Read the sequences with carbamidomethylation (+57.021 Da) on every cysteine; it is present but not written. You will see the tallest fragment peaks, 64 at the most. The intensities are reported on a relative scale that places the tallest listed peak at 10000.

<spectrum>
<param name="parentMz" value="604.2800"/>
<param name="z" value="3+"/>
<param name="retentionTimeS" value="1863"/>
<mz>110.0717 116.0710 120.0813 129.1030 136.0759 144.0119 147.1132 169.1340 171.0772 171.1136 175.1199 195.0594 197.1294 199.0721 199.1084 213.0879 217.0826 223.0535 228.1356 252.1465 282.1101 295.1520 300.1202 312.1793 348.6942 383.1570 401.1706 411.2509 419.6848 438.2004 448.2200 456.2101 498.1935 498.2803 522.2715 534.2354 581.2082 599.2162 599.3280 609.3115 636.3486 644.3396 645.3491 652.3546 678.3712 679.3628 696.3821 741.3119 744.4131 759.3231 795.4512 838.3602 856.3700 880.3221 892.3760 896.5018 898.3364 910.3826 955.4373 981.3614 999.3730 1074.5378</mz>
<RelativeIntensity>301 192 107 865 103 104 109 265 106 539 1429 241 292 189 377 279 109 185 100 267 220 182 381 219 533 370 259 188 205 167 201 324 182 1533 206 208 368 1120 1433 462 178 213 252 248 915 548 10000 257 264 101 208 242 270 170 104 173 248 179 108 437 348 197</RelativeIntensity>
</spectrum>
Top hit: CPDKDPSDTVPTSVHR
Probability: 90%
PTMs: only the fixed ones | Elemental formula: C74H119N23O28S | Theoretical neutral mass: 1809.8316 Da | Error: -7.4 ppm | Bond coverage: 8 of 15 | Protein match: Phospholipase B1, membrane-associated (PLB1, Q6P1J6) | Order not fixed by the main ion series: C1-D8
Ions assigned:
imm H	110.0717
internal VP-CO	169.1340
internal PT-CO	171.1136
y_1	175.1199
internal VP	197.1294
internal DT-H2O	199.0721
internal PT	199.1084
internal PD	213.0879
internal DT	217.0826
internal DPS-H2O	282.1101
y_2-NH3	295.1520
internal DPS	300.1202
y_2	312.1793
y_6++	348.6942
internal PSDT	401.1706
y_3	411.2509
internal PDKD	456.2101
y_4	498.2803
internal PTSVH	522.2715
b_5-NH3	599.2162
y_5	599.3280
y_6-H2O	678.3712
y_6	696.3821
y_7	795.4512
y_8	896.5018
b_8-NH3	898.3364
b_9-NH3	999.3730

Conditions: The biological material was derived from Homo sapiens. Digestion: trypsin. Fragmentation technique: HCD.